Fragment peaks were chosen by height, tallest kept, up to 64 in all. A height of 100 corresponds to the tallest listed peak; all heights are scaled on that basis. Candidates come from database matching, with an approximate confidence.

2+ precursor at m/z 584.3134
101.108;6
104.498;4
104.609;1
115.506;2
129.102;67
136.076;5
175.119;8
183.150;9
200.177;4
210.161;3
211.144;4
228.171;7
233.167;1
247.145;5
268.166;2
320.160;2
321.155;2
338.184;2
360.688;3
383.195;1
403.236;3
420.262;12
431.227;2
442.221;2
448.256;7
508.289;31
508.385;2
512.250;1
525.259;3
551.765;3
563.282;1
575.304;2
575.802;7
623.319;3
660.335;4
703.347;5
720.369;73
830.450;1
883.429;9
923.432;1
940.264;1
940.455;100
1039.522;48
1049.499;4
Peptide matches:
1. KVGYPDGLYR (high)
Molecular formula: C54H82N14O15 | Monoisotopic mass: 1166.6084 Da | Error: +3.3 ppm | Explained intensity: 77% | Protein match: F420-non-reducing hydrogenase subunit alpha (vhuA, Q6LWL5) | Location: 278-287 | Species: Methanococcus maripaludis | Order not shown by the fragments: G7-L8
Ion assignments: 940.455 = y8 | 720.369 = y6 | 1039.522 = y9 | 508.289 = y4 | 420.262 = a4 | 883.429 = y7 | 175.119 = y1 | 448.256 = b4 | 228.171 = b2 | 575.802 = p-NH3++ | 101.108 = a1 | 703.347 = y6-NH3 | 136.076 = immonium Y | 660.335 = b6 | 211.144 = b2-NH3 | 200.177 = a2 | 360.688 = y6++ | 210.161 = b2-H2O | 623.319 = y5 | 338.184 = y2 | 321.155 = y2-NH3 | 431.227 = b4-NH3 | 442.221 = y7++ | 320.160 = internal VGY | 268.166 = b3-NH3 | 575.304 = p-H2O++ | 830.450 = b8 | 383.195 = internal PDGL | 923.432 = y8-NH3

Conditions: The study covers Nitratidesulfovibrio vulgaris str. Hildenborough and Methanococcus maripaludis S2. Conditions of this sample: treatment: monoculture; material: whole cells; medium: CCMA medium, anaerobic, 37 °C; time: stationary phase. Proteolysis: trypsin. Spectra were acquired by HCD fragmentation; the instrument was Orbitrap Exploris 480.